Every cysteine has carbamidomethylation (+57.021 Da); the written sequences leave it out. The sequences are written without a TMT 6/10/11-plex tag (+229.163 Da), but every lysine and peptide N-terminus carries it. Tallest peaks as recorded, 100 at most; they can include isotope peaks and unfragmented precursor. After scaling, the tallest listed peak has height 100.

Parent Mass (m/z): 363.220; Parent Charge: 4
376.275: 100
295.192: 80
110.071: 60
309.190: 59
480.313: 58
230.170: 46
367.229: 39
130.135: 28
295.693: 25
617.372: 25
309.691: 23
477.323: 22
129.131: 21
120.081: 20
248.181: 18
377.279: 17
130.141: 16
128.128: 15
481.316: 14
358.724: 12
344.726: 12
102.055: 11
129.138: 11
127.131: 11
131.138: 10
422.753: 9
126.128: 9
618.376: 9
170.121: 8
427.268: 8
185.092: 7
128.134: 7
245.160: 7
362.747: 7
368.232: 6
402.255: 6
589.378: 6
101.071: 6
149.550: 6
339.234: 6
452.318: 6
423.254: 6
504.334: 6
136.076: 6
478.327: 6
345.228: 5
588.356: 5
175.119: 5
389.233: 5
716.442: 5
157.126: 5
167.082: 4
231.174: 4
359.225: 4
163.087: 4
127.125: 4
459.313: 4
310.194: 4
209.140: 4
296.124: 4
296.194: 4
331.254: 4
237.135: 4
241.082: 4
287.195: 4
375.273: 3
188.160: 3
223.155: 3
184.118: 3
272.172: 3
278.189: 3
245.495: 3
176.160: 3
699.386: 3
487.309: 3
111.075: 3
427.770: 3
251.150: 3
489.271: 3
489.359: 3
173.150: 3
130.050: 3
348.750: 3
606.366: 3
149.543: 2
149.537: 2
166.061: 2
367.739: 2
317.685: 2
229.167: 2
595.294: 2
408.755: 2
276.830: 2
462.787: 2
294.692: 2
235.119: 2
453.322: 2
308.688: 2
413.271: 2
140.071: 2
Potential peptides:
  HLHVQETK	high
Cleavages seen: 7 of 7
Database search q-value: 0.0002
Source protein: RAF proto-oncogene serine/threonine-protein kinase (RAF1, P04049)
Organism: Homo sapiens
Order taken from the database: none
Labelled peaks: 376.275 -> y1 | 110.071 -> immonium H | 309.190 -> b3^2 | 480.313 -> b2 | 230.170 -> intact tag | 367.229 -> b1 | 130.135 -> reporter ion | 617.372 -> b3 | 309.691 -> b3^2 M+1 | 477.323 -> y2 | 129.131 -> reporter ion | 377.279 -> y1 M+1 | 130.141 -> reporter ion | 128.128 -> reporter ion | 481.316 -> b2 M+1 | 358.724 -> b4^2 | 102.055 -> immonium E | 129.138 -> reporter ion | 127.131 -> reporter ion | 131.138 -> reporter ion | 422.753 -> b5^2 | 126.128 -> reporter ion | 618.376 -> b3 M+1 | 128.134 -> reporter ion | 368.232 -> b1 M+1 | 589.378 -> a3 | 101.071 -> immonium Q | 339.234 -> a1 | 452.318 -> a2 | 423.254 -> b5^2 M+1 | 478.327 -> y2 M+1 | 588.356 -> y3-H2O | 716.442 -> b4 | 231.174 -> intact tag M+1 | 359.225 -> b4^2 M+1 | 127.125 -> reporter ion | 459.313 -> y2-H2O | 310.194 -> b3^2 M+2 | 209.140 -> internal-HV-CO | 237.135 -> internal-HV | 223.155 -> internal-LH-CO | 184.118 -> b1^2 | 111.075 -> immonium H M+1 | 251.150 -> internal-LH | 606.366 -> y3 | 453.322 -> a2 M+1

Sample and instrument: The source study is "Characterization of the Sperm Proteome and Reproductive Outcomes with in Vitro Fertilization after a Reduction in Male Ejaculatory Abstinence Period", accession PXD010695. The material is from Homo sapiens. Conditions of this sample: material: sperm from semen; clinical group: normal. The enzyme used for digestion was trypsin. Acquisition: HCD on Orbitrap Fusion.